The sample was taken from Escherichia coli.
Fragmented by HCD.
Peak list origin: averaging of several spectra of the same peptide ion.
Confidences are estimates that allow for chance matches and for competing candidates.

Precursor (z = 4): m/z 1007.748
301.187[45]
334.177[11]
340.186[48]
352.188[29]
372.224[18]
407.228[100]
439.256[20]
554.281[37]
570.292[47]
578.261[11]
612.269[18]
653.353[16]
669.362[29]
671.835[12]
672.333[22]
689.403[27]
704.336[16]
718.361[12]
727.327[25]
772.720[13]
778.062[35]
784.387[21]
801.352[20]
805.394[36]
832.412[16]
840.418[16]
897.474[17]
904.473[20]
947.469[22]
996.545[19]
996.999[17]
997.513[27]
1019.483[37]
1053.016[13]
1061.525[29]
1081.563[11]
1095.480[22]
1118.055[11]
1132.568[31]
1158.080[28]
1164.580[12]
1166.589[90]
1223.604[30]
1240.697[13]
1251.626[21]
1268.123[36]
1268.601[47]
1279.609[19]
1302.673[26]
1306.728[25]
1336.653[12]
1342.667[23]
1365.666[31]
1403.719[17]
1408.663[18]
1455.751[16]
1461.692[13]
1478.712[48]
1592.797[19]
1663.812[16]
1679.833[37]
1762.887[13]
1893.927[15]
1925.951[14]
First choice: IAPIFFNTMEDAGALPIEVDVSNLNMGDVIDVYPYKG 0.60
What each peak is:
m/z 689.40: b6
m/z 1164.58: b10
m/z 1279.61: b11
m/z 1478.71: b14
m/z 1679.83: y15-H2O
m/z 840.42: y15-H2O++
m/z 1302.67: y24-NH3++
m/z 1461.69: b14-NH3
m/z 1251.63: a11